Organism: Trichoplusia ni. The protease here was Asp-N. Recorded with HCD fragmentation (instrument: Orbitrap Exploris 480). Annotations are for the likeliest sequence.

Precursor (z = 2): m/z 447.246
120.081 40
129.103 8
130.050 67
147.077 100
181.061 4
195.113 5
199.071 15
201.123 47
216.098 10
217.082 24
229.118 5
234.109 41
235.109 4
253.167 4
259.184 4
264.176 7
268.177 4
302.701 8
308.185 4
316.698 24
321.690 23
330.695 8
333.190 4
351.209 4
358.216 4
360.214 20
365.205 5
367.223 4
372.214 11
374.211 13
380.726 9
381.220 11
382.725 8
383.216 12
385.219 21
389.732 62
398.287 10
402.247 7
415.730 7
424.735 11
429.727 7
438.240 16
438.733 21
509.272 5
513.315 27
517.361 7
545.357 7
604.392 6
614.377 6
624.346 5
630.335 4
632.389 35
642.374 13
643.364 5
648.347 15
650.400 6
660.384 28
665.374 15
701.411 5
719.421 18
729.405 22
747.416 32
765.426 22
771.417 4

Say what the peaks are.
F immonium = 120.08; y1-NH3 = 130.05; y1 = 147.08; a2 = 201.12; y2-H2O = 216.10; y2-NH3 = 217.08; b2 = 229.12; y2 = 234.11; internal-FS = 235.11; b5-H2O^2 = 321.69; b5^2 = 330.70; y5^2 = 333.19; b6-H2O^2 = 365.21; b6^2 = 374.21; y6-H2O^2 = 380.73; y6-NH3^2 = 381.22; b3 = 385.22; y6^2 = 389.73; internal-LRK = 398.29; precursor-H2O^2 = 438.24; precursor-NH3^2 = 438.73; y4 = 509.27; b4 = 513.32; internal-LRKF = 545.36; a5 = 632.39; b5-H2O = 642.37; y5-NH3 = 648.35; b5 = 660.38; y5 = 665.37; a6 = 719.42; b6-H2O = 729.41; b6 = 747.42

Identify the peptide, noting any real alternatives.
* DLRKFSQ (confidence 99%)

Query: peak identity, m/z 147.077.
Peak at m/z 147.077, assigned y1: the last residue (Q), charge 1+.